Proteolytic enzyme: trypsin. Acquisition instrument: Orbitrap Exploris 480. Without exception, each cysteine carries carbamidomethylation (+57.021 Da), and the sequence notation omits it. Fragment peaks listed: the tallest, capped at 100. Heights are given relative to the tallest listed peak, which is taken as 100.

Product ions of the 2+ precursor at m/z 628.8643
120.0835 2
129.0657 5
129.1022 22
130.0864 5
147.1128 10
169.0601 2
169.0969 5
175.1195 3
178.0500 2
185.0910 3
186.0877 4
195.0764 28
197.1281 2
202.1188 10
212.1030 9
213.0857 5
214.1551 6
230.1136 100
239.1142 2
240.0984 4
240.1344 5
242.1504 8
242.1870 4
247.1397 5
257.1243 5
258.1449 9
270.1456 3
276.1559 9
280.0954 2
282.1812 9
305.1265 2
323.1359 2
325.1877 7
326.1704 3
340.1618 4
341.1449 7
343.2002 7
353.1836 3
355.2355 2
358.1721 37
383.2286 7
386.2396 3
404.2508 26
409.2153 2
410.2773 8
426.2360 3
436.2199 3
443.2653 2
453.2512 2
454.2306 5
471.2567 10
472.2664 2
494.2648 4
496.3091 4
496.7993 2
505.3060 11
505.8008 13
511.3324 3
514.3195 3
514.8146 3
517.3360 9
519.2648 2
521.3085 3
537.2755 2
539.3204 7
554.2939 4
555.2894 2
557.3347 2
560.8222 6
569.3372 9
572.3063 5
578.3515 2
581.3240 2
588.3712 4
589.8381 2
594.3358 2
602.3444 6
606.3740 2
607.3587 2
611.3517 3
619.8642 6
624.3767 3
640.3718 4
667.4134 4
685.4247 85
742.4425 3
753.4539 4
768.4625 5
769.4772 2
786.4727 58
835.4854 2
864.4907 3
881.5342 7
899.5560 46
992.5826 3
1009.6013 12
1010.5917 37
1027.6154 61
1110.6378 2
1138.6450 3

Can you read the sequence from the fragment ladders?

Converting the precursor at m/z 628.8643 (2+) to neutral mass gives 1255.714 Da.

For the y series, read from the C-terminus and start from water plus a proton (19.018):
y1 147.1128: +128.0950 = K
y2 276.1559: +129.0431 = E
y3 404.2508: +128.0949 = K
y4 517.3360: +113.0852 = L/I
y5 588.3712: +71.0352 = A
y6 685.4247: +97.0535 = P
y7 786.4727: +101.0480 = T
y8 899.5560: +113.0833 = L/I
y9 1027.6154: +128.0594 = Q
From the final y ion to the whole peptide (MH+): 229.11 = a gap that fits Q + T (order open)

b fragments, read from the N-terminus, starting with one proton (1.007):
b2 230.1136: +229.1063 = a gap that fits Q + T (order open)
b3 358.1721: +128.0585 = Q
b4 471.2567: +113.0846 = L/I
b5 572.3063: +101.0496 = T

Reading, N- to C-terminus: <gap 229.1063>QLTPALKEK (unresolved stretches are given as masses). Leu and Ile weigh the same, so both are written L.

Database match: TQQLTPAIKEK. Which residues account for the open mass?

TQ accounts for the 229.1063 gap (calc. 229.106).
Total: 1255.714 Da calculated, 1255.714 Da from the precursor.

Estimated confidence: secure
Peak annotations: y1 147.11, y2 276.16, y3 404.25, y4 517.34, y5 588.37, y6 685.42, y7 786.47, y8 899.56, y9 1027.62, b2 230.11, b3 358.17, b4 471.26, b5 572.31, y1-18 129.10, y1-17 130.09, y2-18 258.14, y3-18 386.24, y6-18 667.41, y7-18 768.46, y9-18 1009.60, y9-17 1010.59, y9-18^2+ 505.31, y9-17^2+ 505.80, y10-17 1138.65, y10-18^2+ 569.34, b2-18 212.10, b2-17 213.09, b3-18 340.16, b3-17 341.14, b4-18 453.25, b4-17 454.23, b5-18 554.29, a2 202.12, a4 443.27, precursor-18^2+ 619.86, internal PA 169.10, internal QL-28 214.16, internal QL 242.15, internal IK 242.19, internal QQ 257.12, internal TPA 270.15, internal PAI 282.18, internal QLT-18 325.19, internal QLT 343.20, internal LTPA 383.23, internal PAIK 410.28, internal PAIKE 539.32